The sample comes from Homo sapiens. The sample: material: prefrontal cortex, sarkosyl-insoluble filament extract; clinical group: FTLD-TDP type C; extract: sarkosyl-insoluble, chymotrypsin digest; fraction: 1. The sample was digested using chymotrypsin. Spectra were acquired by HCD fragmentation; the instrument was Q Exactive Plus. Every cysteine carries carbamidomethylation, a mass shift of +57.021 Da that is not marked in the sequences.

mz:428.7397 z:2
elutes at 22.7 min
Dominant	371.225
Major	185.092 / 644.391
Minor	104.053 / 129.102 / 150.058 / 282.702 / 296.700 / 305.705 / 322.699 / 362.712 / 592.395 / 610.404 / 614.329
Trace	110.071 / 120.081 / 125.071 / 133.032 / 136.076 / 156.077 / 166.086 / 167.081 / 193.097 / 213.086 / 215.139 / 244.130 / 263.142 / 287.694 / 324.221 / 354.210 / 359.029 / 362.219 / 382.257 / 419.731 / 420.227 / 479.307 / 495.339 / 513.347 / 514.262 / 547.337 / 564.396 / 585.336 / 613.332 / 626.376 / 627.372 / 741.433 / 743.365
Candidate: DPPRKLM
Confidence: 99%
Other possibilities: n/a
Mods: none; Formula: C37H65N11O10S; Theoretical neutral mass: 855.4637 Da; Backbone bonds with an ion: 5 of 6; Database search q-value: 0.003; Peptide ends: one end was not made by the enzyme; Order not fixed by the main ion series: R4-K5
Assigned peaks: 150.06 y1 | 263.14 y2 | 547.34 y4 | 644.39 y5 | 322.70 y5++ | 371.23 y6++ | 213.09 b2 | 354.21 b6++ | 362.71 y6-NH3++ | 185.09 a2 | 419.73 parent-H2O++ | 420.23 parent-NH3++ | 382.26 internal-PRK | 479.31 internal-PPRK | 495.34 internal-PRKL | 592.40 internal-PPRKL | 104.05 M immonium